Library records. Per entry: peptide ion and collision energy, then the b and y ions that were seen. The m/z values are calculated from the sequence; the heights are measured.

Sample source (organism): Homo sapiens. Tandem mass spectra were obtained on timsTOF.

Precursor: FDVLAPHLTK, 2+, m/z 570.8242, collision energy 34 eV
• 361.245 58.3 y3
• 362.171 60.0 b3
• 498.303 40.9 y4
• 595.356 87.0 y5
• 666.393 37.4 y6
• 779.477 38.3 y7
• 993.573 100.0 y9

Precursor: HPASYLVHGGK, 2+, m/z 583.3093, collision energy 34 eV
• 261.156 100.0 y3
• 398.215 74.4 y4
• 497.283 43.6 y5
• 669.336 60.3 b6
• 768.404 98.7 b7
• 773.430 69.2 y7
• 860.462 69.2 y8
• 931.500 47.4 y9
• 1028.552 56.4 y10

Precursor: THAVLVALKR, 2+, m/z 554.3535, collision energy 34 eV
• 239.114 21.1 b2
• 303.214 14.0 y2
• 310.151 38.6 b3
• 409.219 17.1 b4
• 487.335 22.6 y4
• 522.303 26.3 b5
• 586.404 12.6 y5
• 621.372 22.6 b6
• 692.409 12.6 b7
• 699.488 65.7 y6
• 798.556 36.3 y7
• 805.493 26.9 b8
• 869.593 100.0 y8

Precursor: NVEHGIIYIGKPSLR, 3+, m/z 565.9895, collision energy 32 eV
• 236.648 14.4 y4++
• 300.695 21.9 y5++
• 343.161 10.5 b3
• 375.235 18.3 y3
• 382.208 21.1 b7++
• 385.748 21.3 y7++
• 463.740 27.5 b8++
• 467.279 23.0 y8++
• 472.288 100.0 y4
• 480.220 14.8 b4
• 537.242 17.2 b5
• 600.383 20.2 y5
• 608.874 15.9 y11++
• 650.326 14.6 b6
• 657.404 64.3 y6
• 661.367 22.4 b12++
• 677.404 15.7 y12++
• 741.925 17.2 y13++
• 763.410 37.2 b7
• 770.488 12.9 y7
• 926.473 29.0 b8
• 933.552 17.4 y8
• 1039.557 10.8 b9
• 1046.636 18.9 y9
• 1216.741 8.6 y11

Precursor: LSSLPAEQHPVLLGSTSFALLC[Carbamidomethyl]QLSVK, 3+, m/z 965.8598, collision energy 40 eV
• 246.181 43.4 y2
• 498.292 64.4 b5
• 574.356 7.0 y5
• 636.851 20.9 b12++
• 698.372 24.8 b7
• 734.387 19.4 y6
• 847.471 52.7 y7
• 859.460 100.0 b17++
• 960.555 63.6 y8
• 968.512 79.1 b19++
• 1035.574 44.2 y19++
• 1161.612 24.8 b22++
• 1248.170 76.0 y23++

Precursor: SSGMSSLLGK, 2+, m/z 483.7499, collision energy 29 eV
• 232.093 28.4 b3
• 317.218 8.8 y3
• 363.133 25.6 b4
• 450.165 33.2 b5
• 517.334 60.4 y5
• 604.366 100.0 y6
• 735.407 24.8 y7
• 792.428 50.0 y8
• 820.387 28.4 b9
• 879.460 27.6 y9

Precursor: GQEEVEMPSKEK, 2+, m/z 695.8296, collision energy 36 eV
• 315.130 100.0 b3
• 444.173 40.8 b4
• 491.282 80.8 y4
• 543.241 48.3 b5
• 588.335 74.2 y5
• 672.284 46.7 b6
• 719.376 41.7 y6
• 803.324 65.8 b7
• 848.418 80.0 y7
• 900.377 57.5 b8
• 947.487 60.8 y8
• 1076.529 52.5 y9
• 1115.504 40.0 b10
• 1205.572 41.7 y10
• 1333.630 7.5 y11

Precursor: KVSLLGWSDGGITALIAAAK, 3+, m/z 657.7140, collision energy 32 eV
• 360.224 20.2 y4
• 473.308 91.4 y5
• 522.280 100.0 b10++
• 541.371 42.3 b5
• 586.392 70.2 y6
• 594.335 66.4 y13++
• 598.392 55.8 b6
• 657.429 63.5 y7
• 657.856 76.0 b13++
• 758.477 26.9 y8
• 784.472 66.4 b7
• 871.504 11.5 b8
• 1100.573 90.4 b11
• 1213.658 11.5 b12
• 1385.742 33.6 b14

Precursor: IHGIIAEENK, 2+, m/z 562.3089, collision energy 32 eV
• 251.150 18.2 b2
• 261.156 31.4 y2
• 308.172 39.0 b3
• 390.198 29.5 y3
• 421.256 13.3 b4
• 519.241 24.6 y4
• 534.340 20.5 b5
• 590.278 28.0 y5
• 605.377 48.9 b6
• 703.362 21.6 y6
• 734.420 19.3 b7
• 816.446 24.6 y7
• 863.462 34.1 b8
• 873.468 100.0 y8
• 1010.527 19.7 y9

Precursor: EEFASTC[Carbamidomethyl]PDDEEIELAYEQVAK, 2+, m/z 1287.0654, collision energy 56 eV
• 218.150 42.6 y2
• 259.092 36.0 b2
• 317.218 31.0 y3
• 406.161 77.7 b3
• 445.277 45.0 y4
• 477.198 100.0 b4
• 564.230 57.9 b5
• 574.320 93.0 y5
• 665.278 66.9 b6
• 737.383 98.8 y6
• 808.420 67.3 y7
• 825.308 50.8 b7
• 921.504 74.0 y8
• 1037.388 12.8 b9
• 1050.547 46.7 y9
• 1152.415 24.4 b10
• 1163.631 4.5 y10
• 1281.458 28.9 b11
• 1292.673 10.7 y11
• 1410.500 24.4 b12
• 1421.716 24.0 y12
• 1523.584 14.1 b13
• 1536.743 11.2 y13